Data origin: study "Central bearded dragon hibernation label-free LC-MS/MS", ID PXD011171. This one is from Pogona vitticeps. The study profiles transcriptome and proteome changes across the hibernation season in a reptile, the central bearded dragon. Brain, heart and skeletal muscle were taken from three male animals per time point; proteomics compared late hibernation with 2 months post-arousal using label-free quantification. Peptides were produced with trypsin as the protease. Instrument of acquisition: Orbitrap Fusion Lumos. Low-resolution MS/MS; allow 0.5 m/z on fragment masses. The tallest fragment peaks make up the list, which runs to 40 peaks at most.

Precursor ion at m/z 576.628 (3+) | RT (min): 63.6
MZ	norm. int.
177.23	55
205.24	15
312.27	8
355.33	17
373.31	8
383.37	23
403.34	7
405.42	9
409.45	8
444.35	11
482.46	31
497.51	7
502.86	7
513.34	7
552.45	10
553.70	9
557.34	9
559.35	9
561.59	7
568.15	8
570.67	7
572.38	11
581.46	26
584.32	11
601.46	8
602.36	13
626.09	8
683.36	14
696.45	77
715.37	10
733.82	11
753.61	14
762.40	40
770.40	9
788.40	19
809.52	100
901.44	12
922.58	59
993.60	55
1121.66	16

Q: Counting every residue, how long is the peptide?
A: Its length is 16 residues.

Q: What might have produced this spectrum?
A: GFGTDEQAIIDVVAHR
Posterior probability: 0.99

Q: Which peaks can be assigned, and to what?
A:
| m/z | ion |
|---|---|
| 312.27 | y2 +HR |
| 383.37 | y3 +A |
| 482.46 | y4 +V |
| 581.46 | y5 +V |
| 696.45 | y6 +D |
| 809.52 | y7 +I |
| 405.42 | y7(2+) |
| 922.58 | y8 +I |
| 993.60 | y9 +A |
| 497.51 | y9(2+) |
| 1121.66 | y10 +Q |
| 561.59 | y10(2+) |
| 626.09 | y11(2+) +E |
| 683.36 | y12(2+) +D |
| 733.82 | y13(2+) +T |
| 762.40 | y14(2+) +G |
| 205.24 | b2 +GF |
| 552.45 | y10-H2O(2+) |
| 753.61 | y14-H2O(2+) |
| 788.40 | b8-H2O |
| 901.44 | b9-H2O |
| 177.23 | a2 |
| 570.67 | parent-H2O(3+) |

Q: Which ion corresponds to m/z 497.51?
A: The peak at m/z 497.51 is y9(2+): the last 9 residues (AIIDVVAHR), charge 2+.

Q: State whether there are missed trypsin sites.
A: No site was missed.

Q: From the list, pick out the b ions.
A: b2.